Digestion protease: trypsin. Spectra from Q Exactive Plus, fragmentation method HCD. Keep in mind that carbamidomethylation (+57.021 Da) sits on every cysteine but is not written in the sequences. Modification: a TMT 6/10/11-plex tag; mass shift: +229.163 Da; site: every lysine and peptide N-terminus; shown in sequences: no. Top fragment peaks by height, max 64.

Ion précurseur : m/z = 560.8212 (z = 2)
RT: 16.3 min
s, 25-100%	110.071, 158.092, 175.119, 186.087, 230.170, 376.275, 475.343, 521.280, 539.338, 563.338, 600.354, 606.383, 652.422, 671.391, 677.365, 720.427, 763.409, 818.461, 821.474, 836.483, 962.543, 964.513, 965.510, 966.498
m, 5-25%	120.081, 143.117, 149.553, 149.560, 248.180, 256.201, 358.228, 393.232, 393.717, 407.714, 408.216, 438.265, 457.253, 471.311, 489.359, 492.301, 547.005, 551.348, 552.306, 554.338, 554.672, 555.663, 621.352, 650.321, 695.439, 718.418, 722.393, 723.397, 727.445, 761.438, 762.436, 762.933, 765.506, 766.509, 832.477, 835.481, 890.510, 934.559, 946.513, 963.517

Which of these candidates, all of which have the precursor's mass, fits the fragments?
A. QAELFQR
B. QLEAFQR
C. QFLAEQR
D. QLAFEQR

B: QLEAFQR. Series b and y, matched ions: 7 for A, 10 for B, 5 for C and 7 for D.

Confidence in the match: very likely, 90%
Assigned peaks:
  175.119 y1
  521.280 y4
  650.321 y5
  763.409 y6
  358.228 b1
  471.311 b2
  600.354 b3
  671.391 b4
  818.461 b5
  946.513 b6
  158.092 y1-NH3
  552.306 prec-NH3^2+
  120.081 immonium F
  230.170 cleaved tag